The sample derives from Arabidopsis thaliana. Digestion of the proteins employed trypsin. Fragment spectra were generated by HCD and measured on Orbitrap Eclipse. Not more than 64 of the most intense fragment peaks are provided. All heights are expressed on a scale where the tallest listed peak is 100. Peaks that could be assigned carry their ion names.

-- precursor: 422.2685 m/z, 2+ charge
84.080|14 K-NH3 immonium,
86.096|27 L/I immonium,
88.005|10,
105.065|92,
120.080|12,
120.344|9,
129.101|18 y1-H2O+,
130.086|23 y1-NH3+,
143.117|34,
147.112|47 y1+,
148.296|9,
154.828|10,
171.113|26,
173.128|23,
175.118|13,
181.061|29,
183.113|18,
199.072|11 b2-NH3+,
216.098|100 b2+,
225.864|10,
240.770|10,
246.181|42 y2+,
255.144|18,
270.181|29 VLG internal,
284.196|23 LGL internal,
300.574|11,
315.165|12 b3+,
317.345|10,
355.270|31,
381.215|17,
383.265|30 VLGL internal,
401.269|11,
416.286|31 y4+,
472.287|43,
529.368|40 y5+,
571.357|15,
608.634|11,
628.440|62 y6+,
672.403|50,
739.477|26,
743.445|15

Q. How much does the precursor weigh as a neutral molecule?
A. It is 842.522 Da, since (m/z − 1.00728) × 2 gives that value.

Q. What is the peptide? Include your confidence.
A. SQVLGLVK (confidence 99%)